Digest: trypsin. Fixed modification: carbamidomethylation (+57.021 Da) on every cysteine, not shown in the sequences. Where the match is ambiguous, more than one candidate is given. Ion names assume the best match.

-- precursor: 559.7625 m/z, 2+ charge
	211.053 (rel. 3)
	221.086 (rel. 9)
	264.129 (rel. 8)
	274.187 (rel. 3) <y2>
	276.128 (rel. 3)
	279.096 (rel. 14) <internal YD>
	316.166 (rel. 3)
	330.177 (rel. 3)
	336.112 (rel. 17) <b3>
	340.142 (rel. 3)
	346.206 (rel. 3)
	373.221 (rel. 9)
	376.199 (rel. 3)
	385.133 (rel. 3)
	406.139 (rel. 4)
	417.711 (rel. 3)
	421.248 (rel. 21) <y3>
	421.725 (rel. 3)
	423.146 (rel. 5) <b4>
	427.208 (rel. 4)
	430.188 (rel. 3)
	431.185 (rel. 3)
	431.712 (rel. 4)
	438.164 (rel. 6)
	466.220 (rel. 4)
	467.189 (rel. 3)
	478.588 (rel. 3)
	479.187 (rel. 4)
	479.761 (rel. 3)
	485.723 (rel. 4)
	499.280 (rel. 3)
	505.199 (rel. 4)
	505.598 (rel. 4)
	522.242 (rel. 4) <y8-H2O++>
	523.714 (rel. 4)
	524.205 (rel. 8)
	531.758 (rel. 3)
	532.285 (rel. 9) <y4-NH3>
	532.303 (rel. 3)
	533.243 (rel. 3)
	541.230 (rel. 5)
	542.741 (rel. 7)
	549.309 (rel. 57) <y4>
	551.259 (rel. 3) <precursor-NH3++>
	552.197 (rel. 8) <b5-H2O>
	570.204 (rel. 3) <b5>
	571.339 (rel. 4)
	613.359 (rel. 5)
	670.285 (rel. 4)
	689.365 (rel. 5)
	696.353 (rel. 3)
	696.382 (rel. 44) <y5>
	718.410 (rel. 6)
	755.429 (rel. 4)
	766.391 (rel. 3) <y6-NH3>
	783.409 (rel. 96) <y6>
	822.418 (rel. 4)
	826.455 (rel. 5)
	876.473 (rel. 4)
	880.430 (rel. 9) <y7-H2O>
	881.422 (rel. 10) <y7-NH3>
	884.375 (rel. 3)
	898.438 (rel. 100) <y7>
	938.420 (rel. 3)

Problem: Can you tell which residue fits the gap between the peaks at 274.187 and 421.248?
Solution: Measured gap 147.061 versus residue mass 147.068: a match to phenylalanine (F).

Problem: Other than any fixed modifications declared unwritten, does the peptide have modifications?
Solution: No, nothing to report.

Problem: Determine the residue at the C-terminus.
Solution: It is arginine (R).

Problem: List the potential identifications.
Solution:
1) GYDSFQFVR - 0.99

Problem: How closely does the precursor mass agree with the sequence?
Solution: By calculation the m/z is 559.7669, which means an error of -7.9 ppm.